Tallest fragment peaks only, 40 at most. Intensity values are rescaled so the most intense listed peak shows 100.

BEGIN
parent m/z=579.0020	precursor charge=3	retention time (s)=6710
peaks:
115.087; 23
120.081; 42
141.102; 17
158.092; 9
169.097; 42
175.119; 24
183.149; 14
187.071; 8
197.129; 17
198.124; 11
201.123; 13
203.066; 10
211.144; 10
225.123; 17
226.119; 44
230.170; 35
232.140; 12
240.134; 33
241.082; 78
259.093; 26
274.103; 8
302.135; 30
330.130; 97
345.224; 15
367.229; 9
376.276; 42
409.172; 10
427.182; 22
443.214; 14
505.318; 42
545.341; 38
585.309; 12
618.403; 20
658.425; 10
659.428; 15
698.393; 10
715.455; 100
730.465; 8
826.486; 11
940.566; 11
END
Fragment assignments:
* 376.276 = y1
* 505.318 = y2
* 618.403 = y3
* 715.455 = y4
* 940.566 = y6
* 259.093 = b2
* 330.130 = b3
* 443.214 = b4
* 826.486 = y5-NH3
* 241.082 = b2-H2O
* 302.135 = a3
* 141.102 = internal PA-CO
* 169.097 = internal PA
* 183.149 = internal LP-CO
* 187.071 = internal DA
* 198.124 = internal PQ-CO
* 211.144 = internal LP
* 226.119 = internal PQ
* 240.134 = internal PAA
* 230.170 = intact tag
Potential peptides:
* [+42.0106]-TDALLPAAPQPLEK[+229.1629], probability 0.99
Mods: acetylation on the N-terminus and a TMT 6/10/11-plex tag on K14
Elemental formula: C76[13C]4H132N17[15N]O24
Error: +4.3 ppm
Matched intensity: 68%
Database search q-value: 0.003
Neutral mass: 1733.984 Da

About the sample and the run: Species: Homo sapiens. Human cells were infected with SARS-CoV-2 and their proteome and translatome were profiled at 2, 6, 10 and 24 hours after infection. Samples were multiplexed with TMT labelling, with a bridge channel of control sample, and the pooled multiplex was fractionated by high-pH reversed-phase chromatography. Conditions of this sample: run type: fraction series; material: cells; fraction: 3. Enzymatic digestion was performed using trypsin. Mass spectrometer Q Exactive HF, fragmentation HCD.